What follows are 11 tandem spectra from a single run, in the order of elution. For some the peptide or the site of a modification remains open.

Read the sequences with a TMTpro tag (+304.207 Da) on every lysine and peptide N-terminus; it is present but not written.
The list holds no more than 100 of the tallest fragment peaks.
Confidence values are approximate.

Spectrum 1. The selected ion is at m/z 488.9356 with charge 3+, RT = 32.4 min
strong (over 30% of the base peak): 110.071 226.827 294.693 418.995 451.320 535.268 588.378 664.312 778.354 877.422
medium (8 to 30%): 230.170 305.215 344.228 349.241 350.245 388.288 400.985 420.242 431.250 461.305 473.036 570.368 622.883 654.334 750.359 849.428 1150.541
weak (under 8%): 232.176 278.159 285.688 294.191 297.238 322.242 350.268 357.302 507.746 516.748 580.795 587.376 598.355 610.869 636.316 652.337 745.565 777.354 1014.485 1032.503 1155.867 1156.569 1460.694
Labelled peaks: 110.07: imm H, 294.69: y2++, 305.22: cleaved tag, 344.23: y3++, 420.24: b1+, 451.32: y1+, 507.75: b6++, 535.27: b2+, 570.37: y2-H2O+, 588.38: y2+, 636.32: a3+, 664.31: b3+, 750.36: a4+, 778.35: b4+, 849.43: a5+, 877.42: b5+, 1014.49: b6+
Putative peptide: DDENVHK
Confidence: 99%
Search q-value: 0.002
Cleavage: one end was not made by the enzyme

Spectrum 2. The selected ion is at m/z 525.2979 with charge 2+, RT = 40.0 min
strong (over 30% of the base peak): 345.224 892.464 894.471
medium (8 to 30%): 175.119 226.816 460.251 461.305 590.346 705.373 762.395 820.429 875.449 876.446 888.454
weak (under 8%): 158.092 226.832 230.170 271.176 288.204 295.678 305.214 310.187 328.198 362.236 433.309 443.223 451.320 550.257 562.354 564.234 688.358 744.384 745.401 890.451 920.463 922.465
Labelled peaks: 158.09: y1-NH3+, 175.12: y1+, 271.18: y2-NH3+, 288.20: y2+, 305.21: cleaved tag, 328.20: y3-NH3+, 345.22: y3+, 362.24: b1+, 433.31: a2+, 443.22: y4-NH3+, 460.25: y4+, 461.31: b2+, 562.35: a3+, 590.35: b3+, 688.36: y6+, 705.37: b4+, 744.38: b5-H2O+, 762.40: b5+
Putative peptide: GVEN(deam)GLR
Confidence: 99%
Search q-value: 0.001

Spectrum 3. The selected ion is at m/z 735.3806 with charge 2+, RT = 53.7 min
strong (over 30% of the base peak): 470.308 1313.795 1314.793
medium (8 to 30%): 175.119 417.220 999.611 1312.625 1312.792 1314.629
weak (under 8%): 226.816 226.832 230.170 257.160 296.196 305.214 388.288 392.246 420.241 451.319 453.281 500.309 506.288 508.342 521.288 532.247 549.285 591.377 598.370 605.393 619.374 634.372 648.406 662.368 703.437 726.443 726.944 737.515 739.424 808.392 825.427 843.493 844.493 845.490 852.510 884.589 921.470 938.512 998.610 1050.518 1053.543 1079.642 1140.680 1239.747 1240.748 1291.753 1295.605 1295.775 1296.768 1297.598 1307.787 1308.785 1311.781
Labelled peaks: 175.12: y1+, 305.21: cleaved tag, 392.25: a1+, 417.22: y4+, 420.24: b1+, 521.29: a2+, 532.25: y5+, 549.29: b2+, 634.37: a3+, 662.37: b3+, 808.39: y7+, 825.43: b4+, 921.47: y8+, 938.51: b5+, 1050.52: y9+, 1053.54: b6+
Putative peptide: DELYLDGNAR
Confidence: 99%
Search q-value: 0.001
Cleavage: one end was not made by the enzyme

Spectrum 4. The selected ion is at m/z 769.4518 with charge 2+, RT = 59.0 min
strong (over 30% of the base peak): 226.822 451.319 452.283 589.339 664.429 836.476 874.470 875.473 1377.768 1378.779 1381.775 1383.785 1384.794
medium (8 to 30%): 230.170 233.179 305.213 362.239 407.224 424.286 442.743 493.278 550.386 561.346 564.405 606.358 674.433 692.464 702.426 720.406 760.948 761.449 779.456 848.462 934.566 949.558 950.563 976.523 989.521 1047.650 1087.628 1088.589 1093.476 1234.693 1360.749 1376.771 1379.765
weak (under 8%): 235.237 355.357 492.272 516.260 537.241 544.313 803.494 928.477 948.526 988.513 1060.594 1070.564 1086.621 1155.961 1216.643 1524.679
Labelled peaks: 305.21: cleaved tag, 424.29: a1+, 451.32: y1+, 452.28: b1+, 550.39: y2+, 561.35: a2+, 589.34: b2+, 664.43: y3+, 674.43: a3+, 702.43: b3+, 761.45: y4-H2O+, 779.46: y4+, 836.48: y5+, 874.47: b5+, 949.56: y6+, 988.51: b6+, 1070.56: b7-NH3+, 1086.62: y7+
Putative peptide: FHLGN(deam)NVK
Confidence: 99%
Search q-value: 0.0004
Protein: Large ribosomal subunit protein bL27 (rpmA, Q6MGS4)
Residues: 45-52

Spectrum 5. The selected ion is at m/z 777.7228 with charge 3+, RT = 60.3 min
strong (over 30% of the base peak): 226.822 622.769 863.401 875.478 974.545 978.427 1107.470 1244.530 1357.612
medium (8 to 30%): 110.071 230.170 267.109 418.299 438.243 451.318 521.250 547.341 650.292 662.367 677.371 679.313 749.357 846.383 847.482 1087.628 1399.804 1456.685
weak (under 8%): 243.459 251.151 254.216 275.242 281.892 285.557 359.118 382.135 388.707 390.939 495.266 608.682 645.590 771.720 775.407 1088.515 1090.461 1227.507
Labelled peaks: 110.07: imm H, 251.15: IH internal, 267.11: HE internal, 359.12: EDN internal, 382.14: HEN(deam) internal, 418.30: b1+, 521.25: y4+, 547.34: b2+, 622.77: y10++, 650.29: y5+, 662.37: b3+, 677.37: b9++, 679.31: y11++, 749.36: y6+, 771.72: p-H2O+++, 846.38: y7-NH3+, 847.48: a5+, 863.40: y7+, 875.48: b5+, 974.55: b6+, 978.43: y8+, 1087.63: b7+, 1107.47: y9+, 1227.51: y10-NH3+, 1244.53: y10+, 1357.61: y11+, 1456.69: y12+
Putative peptide: IEDNVVIHEN(deam)NVENMTR
Confidence: 98%
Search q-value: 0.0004

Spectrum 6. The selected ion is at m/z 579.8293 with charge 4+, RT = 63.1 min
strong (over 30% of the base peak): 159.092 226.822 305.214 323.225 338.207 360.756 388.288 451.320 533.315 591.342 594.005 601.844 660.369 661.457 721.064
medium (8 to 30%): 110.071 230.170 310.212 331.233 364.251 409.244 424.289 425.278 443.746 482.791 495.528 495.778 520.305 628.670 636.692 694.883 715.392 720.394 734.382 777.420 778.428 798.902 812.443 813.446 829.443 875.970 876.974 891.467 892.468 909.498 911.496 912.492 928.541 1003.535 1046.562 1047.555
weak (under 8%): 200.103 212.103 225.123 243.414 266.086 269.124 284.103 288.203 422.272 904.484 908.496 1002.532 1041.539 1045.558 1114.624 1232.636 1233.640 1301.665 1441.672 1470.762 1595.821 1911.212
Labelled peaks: 110.07: imm H, 159.09: imm W, 305.21: cleaved tag, 360.76: y3++, 409.24: LIAQ(-nh3) internal, 425.28: y4++, 451.32: y1+, 482.79: y5++, 533.32: y6++, 601.84: y7++, 694.88: y8++, 734.38: b10++, 798.90: b11++, 876.97: y12-H2O++, 928.54: b6+, 1114.62: b7+
Putative peptide: QLIAQ(-nh3)SWHTDEIRK
Confidence: 50%
Also possible: Q(-nh3)LIAQSWHTDEIRK - 20%; none of these - 30%
Localization is not certain.

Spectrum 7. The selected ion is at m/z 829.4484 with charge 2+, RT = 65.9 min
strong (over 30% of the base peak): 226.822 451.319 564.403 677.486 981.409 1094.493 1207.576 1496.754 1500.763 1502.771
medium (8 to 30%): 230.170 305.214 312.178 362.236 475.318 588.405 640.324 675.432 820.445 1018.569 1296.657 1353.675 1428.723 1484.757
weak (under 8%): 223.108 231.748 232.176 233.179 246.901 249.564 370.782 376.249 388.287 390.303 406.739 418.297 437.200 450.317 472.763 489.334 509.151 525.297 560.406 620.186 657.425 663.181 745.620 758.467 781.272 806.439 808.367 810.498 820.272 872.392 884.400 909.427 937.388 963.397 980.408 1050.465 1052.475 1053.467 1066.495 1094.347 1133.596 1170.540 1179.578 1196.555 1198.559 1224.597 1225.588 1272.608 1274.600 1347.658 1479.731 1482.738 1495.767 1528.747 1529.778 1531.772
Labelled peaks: 305.21: cleaved tag, 362.24: b1+, 451.32: y1+, 525.30: b2+, 564.40: y2+, 640.32: b3+, 677.49: y3+, 820.45: p-H2O++, 884.40: b5+, 963.40: b6-H2O+, 981.41: b6+, 1018.57: y6+, 1066.50: a7+, 1094.49: b7+, 1133.60: y7+, 1179.58: a8+, 1207.58: b8+, 1296.66: y8+
Putative peptide: GYDDED(-h2o)ILK
Confidence: 75%
Also possible: GYDD(-h2o)EDILK - 10%; none of these - 15%
Localization is not certain.

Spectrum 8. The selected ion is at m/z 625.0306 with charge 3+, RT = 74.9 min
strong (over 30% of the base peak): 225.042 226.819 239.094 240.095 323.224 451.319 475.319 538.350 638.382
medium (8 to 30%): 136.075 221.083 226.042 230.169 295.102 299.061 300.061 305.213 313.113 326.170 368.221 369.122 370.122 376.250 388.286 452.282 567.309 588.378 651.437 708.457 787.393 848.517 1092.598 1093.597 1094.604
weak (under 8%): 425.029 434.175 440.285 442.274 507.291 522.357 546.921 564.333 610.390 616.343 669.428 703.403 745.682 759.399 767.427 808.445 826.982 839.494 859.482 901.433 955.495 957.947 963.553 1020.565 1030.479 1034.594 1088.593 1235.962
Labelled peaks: 136.08: imm Y, 305.21: cleaved tag, 326.17: PIN(deam) internal, 376.25: b1+, 451.32: y1+, 475.32: b2+, 538.35: y2+, 610.39: a3+, 638.38: b3+, 651.44: y3+, 708.46: y4+, 839.49: y5+, 848.52: b5+, 963.55: b6+
Putative peptide: AVYPIN(deam)AMGISK
Confidence: 90%
Protein: UDP-glucose 4-epimerase (capE, Q6MME2)
Residues: 130-141

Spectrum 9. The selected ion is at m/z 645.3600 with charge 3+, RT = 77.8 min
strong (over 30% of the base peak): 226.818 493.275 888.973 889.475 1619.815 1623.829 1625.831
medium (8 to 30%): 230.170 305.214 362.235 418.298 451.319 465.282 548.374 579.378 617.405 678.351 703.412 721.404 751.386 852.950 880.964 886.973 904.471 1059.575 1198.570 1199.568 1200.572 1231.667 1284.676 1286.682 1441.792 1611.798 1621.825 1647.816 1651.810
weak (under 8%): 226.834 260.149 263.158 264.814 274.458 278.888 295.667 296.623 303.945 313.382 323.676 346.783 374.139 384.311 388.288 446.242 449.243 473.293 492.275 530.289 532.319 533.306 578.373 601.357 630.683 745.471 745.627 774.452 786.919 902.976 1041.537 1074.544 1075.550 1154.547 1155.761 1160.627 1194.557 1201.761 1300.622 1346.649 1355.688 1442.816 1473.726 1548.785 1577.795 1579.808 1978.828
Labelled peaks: 305.21: cleaved tag, 362.24: b1+, 451.32: y1+, 465.28: a2+, 493.28: b2+, 530.29: y7++, 579.38: y3+, 703.41: b4+, 721.40: y11++, 774.45: b5+, 786.92: y12++, 1059.58: y7+, 1160.63: y8+, 1231.67: y9+, 1355.69: b10+, 1441.79: y11+
Putative peptide: GMPIATPVFDGAK, carrying a sodium ion in place of a proton (+21.982 Da) at an undetermined site
Confidence: 90%

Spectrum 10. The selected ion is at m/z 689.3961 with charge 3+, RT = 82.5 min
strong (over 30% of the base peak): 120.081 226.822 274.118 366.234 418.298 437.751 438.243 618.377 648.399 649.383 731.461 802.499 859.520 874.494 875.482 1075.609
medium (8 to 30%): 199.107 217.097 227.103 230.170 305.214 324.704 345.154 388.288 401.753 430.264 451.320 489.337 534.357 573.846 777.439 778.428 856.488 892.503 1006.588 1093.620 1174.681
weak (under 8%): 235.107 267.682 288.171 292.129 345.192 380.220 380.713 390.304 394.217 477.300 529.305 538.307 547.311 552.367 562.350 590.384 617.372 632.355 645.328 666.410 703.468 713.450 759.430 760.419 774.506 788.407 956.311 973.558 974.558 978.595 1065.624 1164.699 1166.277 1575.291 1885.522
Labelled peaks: no assignments
Putative peptide: none found

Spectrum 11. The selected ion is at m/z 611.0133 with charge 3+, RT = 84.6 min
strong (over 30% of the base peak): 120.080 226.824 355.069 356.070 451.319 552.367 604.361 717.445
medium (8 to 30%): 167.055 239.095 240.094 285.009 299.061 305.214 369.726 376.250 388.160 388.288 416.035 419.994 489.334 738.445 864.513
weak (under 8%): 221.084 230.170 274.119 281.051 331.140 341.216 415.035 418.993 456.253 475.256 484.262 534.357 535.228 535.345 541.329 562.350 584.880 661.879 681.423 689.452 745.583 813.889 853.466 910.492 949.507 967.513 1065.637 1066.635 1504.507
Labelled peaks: 120.08: imm F, 305.21: cleaved tag, 341.22: y3-H2O++, 369.73: y4-H2O++, 376.25: b1+, 451.32: y1+, 475.26: y7-H2O++, 484.26: y7++, 489.33: b2+, 534.36: y2-H2O+, 535.35: y2-NH3+, 552.37: y2+, 604.36: b3+, 681.42: y3-H2O+, 689.45: a4+, 717.45: b4+, 738.45: y4-H2O+, 853.47: y5+, 864.51: b5+, 910.49: y6+, 949.51: y7-H2O+, 967.51: y7+
Putative peptide: AIDLFGGN(-nh3)GFTK
Confidence: 70%
Also possible: none of these - 30%

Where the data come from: The protein sample was treated with trypsin for digestion. Note that the instrument was Orbitrap Fusion Lumos.